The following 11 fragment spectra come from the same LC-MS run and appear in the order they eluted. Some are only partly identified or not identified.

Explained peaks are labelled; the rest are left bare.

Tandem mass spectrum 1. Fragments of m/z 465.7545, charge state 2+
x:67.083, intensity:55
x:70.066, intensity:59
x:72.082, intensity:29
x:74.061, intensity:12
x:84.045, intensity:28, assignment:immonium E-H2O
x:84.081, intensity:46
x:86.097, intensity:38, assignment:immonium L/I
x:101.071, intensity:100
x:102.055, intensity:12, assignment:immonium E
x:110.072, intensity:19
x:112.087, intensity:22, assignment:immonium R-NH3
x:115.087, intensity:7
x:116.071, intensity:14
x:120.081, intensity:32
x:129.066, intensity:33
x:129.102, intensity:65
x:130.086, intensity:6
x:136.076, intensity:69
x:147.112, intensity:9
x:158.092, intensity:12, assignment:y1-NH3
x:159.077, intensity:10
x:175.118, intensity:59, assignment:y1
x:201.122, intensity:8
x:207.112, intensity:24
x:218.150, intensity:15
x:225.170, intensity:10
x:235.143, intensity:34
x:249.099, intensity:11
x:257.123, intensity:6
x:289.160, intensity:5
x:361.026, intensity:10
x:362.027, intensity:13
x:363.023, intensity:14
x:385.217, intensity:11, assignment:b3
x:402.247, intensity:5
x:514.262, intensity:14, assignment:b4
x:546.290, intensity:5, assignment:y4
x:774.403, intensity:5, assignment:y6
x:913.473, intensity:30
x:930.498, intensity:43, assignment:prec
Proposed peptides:
1. RLDEIER - 0.70
2. another sequence or form - 0.30

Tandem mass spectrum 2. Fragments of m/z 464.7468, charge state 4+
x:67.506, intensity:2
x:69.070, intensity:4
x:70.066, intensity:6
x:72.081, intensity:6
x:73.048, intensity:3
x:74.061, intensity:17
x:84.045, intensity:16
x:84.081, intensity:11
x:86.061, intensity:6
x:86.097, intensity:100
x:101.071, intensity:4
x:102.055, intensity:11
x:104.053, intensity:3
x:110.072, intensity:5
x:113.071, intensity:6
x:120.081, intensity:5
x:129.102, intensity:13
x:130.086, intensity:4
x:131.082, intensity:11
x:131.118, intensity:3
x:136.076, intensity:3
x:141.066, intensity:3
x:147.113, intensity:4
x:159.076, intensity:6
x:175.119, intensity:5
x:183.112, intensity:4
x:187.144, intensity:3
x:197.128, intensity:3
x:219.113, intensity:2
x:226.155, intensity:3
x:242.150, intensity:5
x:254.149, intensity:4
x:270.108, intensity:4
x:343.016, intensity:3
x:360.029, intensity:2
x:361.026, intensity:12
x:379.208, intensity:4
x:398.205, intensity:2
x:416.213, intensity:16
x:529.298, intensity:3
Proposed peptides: unknown

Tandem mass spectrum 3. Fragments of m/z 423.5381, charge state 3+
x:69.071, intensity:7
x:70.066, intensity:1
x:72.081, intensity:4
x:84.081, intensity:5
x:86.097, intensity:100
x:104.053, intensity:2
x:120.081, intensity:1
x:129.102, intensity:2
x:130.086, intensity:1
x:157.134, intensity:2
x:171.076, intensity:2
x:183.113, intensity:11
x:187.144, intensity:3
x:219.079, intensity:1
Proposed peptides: unidentified

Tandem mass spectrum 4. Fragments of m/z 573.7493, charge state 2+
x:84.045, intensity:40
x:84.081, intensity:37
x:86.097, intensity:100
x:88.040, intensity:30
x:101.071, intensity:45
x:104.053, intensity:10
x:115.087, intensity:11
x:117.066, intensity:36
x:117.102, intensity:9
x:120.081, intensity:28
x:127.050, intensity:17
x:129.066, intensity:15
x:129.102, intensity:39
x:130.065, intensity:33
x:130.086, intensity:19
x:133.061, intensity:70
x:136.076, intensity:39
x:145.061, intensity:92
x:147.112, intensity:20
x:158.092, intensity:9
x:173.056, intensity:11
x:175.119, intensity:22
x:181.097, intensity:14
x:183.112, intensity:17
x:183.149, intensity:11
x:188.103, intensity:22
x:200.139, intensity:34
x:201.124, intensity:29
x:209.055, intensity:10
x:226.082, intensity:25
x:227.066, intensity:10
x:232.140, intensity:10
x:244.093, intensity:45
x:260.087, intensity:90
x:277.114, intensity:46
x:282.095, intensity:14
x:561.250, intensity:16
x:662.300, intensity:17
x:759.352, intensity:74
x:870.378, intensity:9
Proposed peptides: unidentified

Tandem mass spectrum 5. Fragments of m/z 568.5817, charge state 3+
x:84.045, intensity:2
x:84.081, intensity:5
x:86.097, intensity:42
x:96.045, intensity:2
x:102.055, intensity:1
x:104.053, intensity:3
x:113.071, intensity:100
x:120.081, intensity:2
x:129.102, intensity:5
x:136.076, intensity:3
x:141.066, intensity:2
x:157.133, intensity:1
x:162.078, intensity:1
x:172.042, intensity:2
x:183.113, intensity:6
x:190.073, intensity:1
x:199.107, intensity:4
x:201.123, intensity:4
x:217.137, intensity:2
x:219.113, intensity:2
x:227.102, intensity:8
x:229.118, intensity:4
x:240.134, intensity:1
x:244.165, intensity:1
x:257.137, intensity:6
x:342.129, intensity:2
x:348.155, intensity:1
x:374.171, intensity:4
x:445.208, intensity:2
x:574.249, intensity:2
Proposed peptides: unknown

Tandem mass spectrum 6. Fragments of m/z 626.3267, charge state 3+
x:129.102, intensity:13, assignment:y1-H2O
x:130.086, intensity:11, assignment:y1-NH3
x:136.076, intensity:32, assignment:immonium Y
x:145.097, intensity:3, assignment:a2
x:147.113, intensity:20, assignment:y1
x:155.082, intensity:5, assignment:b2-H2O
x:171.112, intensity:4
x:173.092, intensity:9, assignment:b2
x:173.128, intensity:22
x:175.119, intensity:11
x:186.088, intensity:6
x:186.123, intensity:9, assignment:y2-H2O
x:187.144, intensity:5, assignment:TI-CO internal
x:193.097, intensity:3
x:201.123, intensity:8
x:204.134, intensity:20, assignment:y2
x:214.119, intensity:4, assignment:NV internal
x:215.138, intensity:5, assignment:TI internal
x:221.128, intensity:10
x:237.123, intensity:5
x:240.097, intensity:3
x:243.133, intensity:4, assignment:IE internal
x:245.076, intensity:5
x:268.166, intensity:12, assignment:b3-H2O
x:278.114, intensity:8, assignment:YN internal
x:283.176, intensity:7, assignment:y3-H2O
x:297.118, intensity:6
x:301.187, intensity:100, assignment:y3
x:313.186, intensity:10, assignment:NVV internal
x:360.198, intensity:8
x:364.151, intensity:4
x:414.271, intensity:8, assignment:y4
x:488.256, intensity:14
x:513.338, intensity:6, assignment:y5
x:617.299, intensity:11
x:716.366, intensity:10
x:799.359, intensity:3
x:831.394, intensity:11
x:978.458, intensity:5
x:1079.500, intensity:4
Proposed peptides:
1. ATIETGNEATYNVVIPGK - 0.90
Chemical formula: C82H133N21O29
Precursor error: +0.2 ppm
Cleavages seen: 6 of 17
Protein match: Beta sliding clamp (dnaN, A0A0B6AHH8)
Taxon: Priestia megaterium

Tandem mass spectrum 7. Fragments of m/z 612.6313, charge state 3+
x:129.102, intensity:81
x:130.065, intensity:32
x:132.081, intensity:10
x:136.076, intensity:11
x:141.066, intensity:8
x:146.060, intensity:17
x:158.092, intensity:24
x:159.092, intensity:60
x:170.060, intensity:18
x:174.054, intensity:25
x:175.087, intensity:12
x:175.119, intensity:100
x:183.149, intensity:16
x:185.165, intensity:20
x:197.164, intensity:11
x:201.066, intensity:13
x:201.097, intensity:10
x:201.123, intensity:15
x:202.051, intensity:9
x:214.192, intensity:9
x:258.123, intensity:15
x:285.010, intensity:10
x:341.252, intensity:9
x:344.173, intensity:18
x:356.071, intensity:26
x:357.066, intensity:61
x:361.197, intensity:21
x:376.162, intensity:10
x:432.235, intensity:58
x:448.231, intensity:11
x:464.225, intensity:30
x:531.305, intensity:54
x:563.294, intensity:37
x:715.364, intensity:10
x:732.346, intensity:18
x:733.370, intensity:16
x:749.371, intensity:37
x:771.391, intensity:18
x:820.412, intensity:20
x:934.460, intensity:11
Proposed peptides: no peptide assigned

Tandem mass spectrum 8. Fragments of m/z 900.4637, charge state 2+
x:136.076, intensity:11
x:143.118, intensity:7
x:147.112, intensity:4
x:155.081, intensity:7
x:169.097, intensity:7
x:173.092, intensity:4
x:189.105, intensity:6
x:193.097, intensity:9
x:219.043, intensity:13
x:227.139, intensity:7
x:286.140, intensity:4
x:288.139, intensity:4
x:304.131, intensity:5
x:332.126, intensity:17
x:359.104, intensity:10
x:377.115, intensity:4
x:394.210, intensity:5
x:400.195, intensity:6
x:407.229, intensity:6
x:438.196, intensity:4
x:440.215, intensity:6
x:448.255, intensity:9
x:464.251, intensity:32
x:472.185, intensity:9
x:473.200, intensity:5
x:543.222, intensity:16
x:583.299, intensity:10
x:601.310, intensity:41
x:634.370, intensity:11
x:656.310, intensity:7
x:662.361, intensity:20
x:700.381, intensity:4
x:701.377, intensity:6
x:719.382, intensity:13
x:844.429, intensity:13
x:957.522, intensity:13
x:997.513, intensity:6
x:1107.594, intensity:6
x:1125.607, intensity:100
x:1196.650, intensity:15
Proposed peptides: no confident match

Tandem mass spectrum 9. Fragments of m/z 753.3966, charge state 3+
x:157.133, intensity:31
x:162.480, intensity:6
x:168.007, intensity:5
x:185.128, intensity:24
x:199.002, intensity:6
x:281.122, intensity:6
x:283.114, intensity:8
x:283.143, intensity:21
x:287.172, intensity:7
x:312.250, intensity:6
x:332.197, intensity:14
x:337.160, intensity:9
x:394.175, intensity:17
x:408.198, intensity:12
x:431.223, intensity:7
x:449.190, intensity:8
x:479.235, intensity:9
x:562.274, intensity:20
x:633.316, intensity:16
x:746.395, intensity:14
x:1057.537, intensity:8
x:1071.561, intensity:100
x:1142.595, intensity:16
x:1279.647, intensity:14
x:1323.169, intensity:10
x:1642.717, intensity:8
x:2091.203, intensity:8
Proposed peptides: no peptide assigned

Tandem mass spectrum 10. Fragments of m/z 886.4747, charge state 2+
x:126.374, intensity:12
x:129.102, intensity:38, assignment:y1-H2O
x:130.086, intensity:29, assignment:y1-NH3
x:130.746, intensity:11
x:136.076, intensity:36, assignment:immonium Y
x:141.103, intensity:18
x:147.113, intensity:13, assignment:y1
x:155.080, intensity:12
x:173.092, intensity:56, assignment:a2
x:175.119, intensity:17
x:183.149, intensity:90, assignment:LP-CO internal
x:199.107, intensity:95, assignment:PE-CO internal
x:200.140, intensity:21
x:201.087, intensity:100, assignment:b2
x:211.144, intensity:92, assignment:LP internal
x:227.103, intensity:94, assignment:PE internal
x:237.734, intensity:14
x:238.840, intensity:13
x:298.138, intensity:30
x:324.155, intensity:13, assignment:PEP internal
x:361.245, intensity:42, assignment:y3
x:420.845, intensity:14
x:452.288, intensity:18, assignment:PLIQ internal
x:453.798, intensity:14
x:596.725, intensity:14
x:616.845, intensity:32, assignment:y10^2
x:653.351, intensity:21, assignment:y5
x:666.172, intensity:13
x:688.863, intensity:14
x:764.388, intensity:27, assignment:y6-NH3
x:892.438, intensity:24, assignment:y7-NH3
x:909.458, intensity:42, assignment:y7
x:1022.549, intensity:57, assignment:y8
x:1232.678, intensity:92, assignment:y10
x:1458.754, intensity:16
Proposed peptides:
1. AELPEPLIQQYETLK - 0.95
Chemical formula: C81H130N18O26
Precursor error: -3.1 ppm
Cleavages seen: 7 of 14
Protein match: 5'-3' exonuclease (BG04_4310, A0A0B6AA34)
Taxon: Priestia megaterium

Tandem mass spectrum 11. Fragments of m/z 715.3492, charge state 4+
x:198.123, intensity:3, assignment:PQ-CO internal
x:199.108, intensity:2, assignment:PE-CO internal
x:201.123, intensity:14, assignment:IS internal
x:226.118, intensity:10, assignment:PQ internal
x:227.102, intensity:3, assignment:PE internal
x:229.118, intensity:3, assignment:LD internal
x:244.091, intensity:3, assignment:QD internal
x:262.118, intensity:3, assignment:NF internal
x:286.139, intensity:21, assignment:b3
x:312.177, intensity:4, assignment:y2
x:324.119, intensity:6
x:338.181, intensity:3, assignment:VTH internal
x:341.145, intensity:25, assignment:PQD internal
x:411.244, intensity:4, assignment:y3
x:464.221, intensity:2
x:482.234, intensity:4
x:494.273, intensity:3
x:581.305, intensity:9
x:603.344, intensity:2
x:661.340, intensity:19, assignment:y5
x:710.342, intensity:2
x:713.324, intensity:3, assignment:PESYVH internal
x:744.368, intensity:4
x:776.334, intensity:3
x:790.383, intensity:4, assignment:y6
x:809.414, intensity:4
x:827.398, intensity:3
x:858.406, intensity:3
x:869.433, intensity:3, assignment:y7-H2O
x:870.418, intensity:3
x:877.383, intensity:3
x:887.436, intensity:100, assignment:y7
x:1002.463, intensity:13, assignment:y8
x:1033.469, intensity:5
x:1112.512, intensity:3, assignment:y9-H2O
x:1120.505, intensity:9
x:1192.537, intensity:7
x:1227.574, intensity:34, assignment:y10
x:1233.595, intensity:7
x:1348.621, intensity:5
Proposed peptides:
1. GLDISGVTHVYNFDIPQDPESYVHR - 0.90
Chemical formula: C128H188N34O41
Precursor error: +0.2 ppm
Cleavages seen: 8 of 24
Protein match: DEAD-box ATP-dependent RNA helicase CshA (cshA, A0A0B6AW52)
Taxon: Priestia megaterium

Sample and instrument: Taxonomy: Priestia megaterium NBRC 15308 = ATCC 14581. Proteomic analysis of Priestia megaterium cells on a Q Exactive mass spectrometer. Sample conditions: strain: NBRC 15308 (ATCC 14581). The protein sample was treated with trypsin for digestion. Instrument used: Q Exactive.